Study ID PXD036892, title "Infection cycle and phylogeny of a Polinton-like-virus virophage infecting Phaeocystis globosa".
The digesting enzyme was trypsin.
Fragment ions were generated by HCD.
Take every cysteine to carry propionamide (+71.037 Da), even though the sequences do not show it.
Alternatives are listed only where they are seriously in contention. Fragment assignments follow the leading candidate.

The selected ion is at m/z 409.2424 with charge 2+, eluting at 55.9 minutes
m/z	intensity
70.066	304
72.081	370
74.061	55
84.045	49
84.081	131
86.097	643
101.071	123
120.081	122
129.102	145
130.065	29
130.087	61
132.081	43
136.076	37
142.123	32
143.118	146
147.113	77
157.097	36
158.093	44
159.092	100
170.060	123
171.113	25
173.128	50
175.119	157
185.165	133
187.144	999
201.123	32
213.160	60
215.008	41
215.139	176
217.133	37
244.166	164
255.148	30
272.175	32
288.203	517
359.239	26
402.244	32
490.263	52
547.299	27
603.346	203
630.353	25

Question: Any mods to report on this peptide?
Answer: No modifications to list.

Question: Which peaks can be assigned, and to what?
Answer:
175.119 y1 +R
288.203 y2 +L
490.263 y4 +SD
603.346 y5 +L
215.139 b2 +TL
158.093 y1-NH3
74.061 a1
187.144 a2
173.128 internal LS-CO
201.123 internal LS
86.097 immonium L/I

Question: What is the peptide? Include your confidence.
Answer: {"TLLSDLR": "probable, 90%"}

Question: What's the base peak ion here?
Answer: m/z 187.144 is due to a2, that is, the first 2 residues (TL), charge 1+, minus CO.